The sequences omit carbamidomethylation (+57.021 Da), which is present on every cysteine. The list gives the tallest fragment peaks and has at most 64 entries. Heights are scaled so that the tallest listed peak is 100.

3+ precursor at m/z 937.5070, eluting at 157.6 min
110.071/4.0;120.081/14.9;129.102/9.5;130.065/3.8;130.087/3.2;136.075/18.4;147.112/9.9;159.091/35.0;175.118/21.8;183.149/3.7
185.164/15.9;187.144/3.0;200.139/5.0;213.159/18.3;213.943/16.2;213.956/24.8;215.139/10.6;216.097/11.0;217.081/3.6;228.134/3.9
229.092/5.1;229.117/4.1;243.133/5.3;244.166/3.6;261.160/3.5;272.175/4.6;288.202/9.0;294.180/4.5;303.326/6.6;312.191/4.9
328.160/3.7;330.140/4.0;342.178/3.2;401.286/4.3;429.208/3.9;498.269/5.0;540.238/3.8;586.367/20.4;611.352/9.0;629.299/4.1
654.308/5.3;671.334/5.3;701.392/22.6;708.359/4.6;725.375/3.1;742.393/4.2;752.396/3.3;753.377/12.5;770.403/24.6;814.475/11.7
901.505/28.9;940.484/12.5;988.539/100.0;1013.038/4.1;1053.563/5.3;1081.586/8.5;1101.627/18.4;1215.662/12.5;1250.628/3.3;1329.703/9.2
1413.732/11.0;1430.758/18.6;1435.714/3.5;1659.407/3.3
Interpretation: VLETNNVPTIWITNNISSIDNAIIR
Confidence: 0.99
Alternative assignments: none in contention
Error: +0.6 ppm
Matched intensity: 74%
Cleavages seen: 16 of 24
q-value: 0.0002
Stretches of unproven order: V1-L2, E3-N6, P8-I10, W11-I12, N21-A22
Peaks accounted for: 175.12 is y(1), 288.20 is y(2), 401.29 is y(3), 586.37 is y(5), 701.39 is y(6), 814.48 is y(7), 901.51 is y(8), 988.54 is y(9), 1101.63 is y(10), 1215.66 is y(11), 1329.70 is y(12), 1430.76 is y(13), 213.16 is b(2), 671.33 is b(6), 770.40 is b(7), 1081.59 is b(10), 1413.73 is y(13)-NH3, 654.31 is b(6)-NH3, 752.40 is b(7)-H2O, 753.38 is b(7)-NH3, 1250.63 is b(11)-NH3, 185.16 is a(2), 187.14 is internal TI-CO, 200.14 is internal NI-CO, 215.14 is internal TI, 216.10 is internal TN, 228.13 is internal NI, 229.09 is internal NN, 229.12 is internal ID, 243.13 is internal LE, 294.18 is internal PTI-H2O, 312.19 is internal PTI, 328.16 is internal NNV, 330.14 is internal TNN, 342.18 is internal NNI, 429.21 is internal TNNV, 498.27 is internal PTIW, 611.35 is internal PTIWI, 159.09 is imm W

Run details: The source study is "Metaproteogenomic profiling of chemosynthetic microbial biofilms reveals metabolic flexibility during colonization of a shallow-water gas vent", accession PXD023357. Sample conditions: organism: microbial mat metagenome (Epsilon- and Gammaproteobacteria); material: filamentous microbial biofilm; setting: shallow-water marine gas vent, about 3 m depth; extract: total protein, Laemmli buffer and urea, in-gel trypsin digest; method: label-free nanoLC-MS/MS, C18, Q Exactive HF, data-dependent acquisition. Digestion: trypsin.